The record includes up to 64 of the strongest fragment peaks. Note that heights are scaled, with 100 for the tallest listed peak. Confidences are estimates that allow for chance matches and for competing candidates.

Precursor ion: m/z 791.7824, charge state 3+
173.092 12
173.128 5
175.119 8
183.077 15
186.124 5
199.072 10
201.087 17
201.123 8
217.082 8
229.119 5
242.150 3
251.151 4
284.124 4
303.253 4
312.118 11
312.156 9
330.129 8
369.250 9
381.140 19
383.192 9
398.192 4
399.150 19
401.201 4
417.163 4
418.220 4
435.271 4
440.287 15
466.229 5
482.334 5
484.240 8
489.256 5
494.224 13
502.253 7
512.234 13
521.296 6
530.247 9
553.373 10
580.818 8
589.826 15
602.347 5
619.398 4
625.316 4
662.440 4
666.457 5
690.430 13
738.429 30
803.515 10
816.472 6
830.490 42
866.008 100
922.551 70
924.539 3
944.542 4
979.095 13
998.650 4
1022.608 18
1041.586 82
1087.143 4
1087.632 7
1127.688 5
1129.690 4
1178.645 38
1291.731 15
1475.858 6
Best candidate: EAESLIAK[Propionyl]K[Propionyl]IHPQTIIAGWR
Match confidence: highly likely, 90%
Mods: propionylation on K8 and propionylation on K9
Formula: C109H177N29O30
Backbone bonds with an ion: 16 of 19
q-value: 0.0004
Protein: T-complex protein 1 subunit beta (CCT2, P78371)
Protein positions: 112-131
Protein's organism: Homo sapiens
Precursor neutral mass: 2372.325 Da
Order not fixed by the main ion series: E1-A2, T14-I15, G18-W19
Fragment assignments: a2+ (173.092); internal SL-CO (173.128); y1+ (175.119); b2-H2O+ (183.077); internal ES-H2O (199.072); b2+ (201.087); internal SL (201.123); internal ES (217.082); internal IAG (242.150); internal IH (251.151); b3-H2O+ (312.118); b3+ (330.129); internal K[Propionyl]K[Propionyl] (369.250); b4-H2O+ (399.150); internal AESL (401.201); b4+ (417.163); y3+ (418.220); internal K[Propionyl]IH (435.271); internal AK[Propionyl]K[Propionyl] (440.287); internal K[Propionyl]K[Propionyl]I (482.334); y4+ (489.256); a5+ (502.253); b5-H2O+ (512.234); y9++ (521.296); b5+ (530.247); internal IAK[Propionyl]K[Propionyl] (553.373); y10-H2O++ (580.818); y10++ (589.826); y5+ (602.347); internal K[Propionyl]K[Propionyl]IH (619.398); b6-H2O+ (625.316); y12++ (738.429); y7+ (816.472); y13++ (830.490); y14++ (866.008); y15++ (922.551); y8+ (944.542); y16++ (979.095); y17++ (1022.608); y9+ (1041.586); y10+ (1178.645); y11+ (1291.731); y12+ (1475.858)

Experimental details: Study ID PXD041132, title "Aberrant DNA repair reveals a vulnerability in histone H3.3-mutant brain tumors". Sampled organism(s): Homo sapiens. Conditions of this sample: strain: U2OS; material: cells (histone gel bands from total extract). The protein sample was treated with trypsin for digestion. MS instrument: Q Exactive HF | fragmentation: HCD.